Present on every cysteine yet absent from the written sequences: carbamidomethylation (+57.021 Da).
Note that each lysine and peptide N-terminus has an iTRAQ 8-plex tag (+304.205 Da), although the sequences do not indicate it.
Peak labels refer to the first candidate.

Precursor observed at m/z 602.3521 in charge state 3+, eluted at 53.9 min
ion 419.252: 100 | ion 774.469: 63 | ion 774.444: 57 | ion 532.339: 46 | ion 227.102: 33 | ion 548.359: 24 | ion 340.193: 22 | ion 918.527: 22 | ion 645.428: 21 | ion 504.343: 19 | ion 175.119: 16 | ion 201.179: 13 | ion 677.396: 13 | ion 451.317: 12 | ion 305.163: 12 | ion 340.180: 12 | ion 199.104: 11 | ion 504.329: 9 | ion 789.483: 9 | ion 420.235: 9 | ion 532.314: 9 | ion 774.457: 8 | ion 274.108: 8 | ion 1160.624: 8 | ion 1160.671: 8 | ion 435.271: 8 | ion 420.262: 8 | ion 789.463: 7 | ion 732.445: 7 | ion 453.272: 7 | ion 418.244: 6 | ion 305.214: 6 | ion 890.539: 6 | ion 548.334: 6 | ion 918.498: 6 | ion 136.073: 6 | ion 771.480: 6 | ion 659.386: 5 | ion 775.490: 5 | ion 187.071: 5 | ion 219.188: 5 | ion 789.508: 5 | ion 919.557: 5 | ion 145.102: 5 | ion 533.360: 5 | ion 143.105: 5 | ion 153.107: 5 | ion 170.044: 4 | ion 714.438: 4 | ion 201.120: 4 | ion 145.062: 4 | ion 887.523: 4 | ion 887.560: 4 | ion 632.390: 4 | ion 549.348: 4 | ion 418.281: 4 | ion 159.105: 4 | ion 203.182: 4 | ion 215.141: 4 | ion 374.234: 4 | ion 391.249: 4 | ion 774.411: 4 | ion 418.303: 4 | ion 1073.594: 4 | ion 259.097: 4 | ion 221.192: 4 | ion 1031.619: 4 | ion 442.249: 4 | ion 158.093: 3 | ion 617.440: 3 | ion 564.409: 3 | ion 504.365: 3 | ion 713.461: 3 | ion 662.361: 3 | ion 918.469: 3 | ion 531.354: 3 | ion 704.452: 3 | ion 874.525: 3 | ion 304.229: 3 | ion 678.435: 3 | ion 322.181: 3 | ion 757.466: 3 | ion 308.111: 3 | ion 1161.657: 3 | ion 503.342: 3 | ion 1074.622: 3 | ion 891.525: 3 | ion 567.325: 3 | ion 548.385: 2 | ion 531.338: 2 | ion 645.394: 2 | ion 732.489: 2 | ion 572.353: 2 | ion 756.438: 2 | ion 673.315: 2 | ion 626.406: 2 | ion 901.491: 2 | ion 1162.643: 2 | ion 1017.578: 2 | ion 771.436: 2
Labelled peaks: [(175.119, "y1"), (322.181, "y2"), (435.271, "y3"), (548.359, "y4"), (677.396, "y5"), (774.457, "y6"), (887.523, "y7"), (1073.594, "y9"), (1160.624, "y10"), (419.252, "b1"), (532.339, "b2"), (645.428, "b3"), (732.445, "b4"), (789.483, "b5"), (918.527, "b6"), (1031.619, "b7"), (158.093, "y1-NH3"), (305.163, "y2-NH3"), (418.244, "y3-NH3"), (531.338, "y4-NH3"), (659.386, "y5-H2O"), (756.438, "y6-H2O"), (714.438, "b4-H2O"), (771.480, "b5-H2O"), (901.491, "b6-NH3"), (504.343, "a2"), (617.440, "a3"), (145.062, "int(SG)"), (187.071, "int(GE)"), (227.102, "int(PE)"), (453.272, "int(IPEL)"), (305.214, "cleaved tag")]
Candidate: NLLSGEIPELLFR (firm, 99%)
Calculated monoisotopic mass: 1804.0401 Da
Bond coverage: 12 of 12
Residues whose order the peaks leave open: none

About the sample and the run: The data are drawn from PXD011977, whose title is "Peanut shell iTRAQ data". The origin of the sample is Arachis hypogaea. Experimental condition: run type: fraction series; material: shell; extract: high-pH reversed-phase peptide fraction; itraq channels: mixed treatment conditions. Peptides were generated by digestion with trypsin. Acquired on TripleTOF 5600.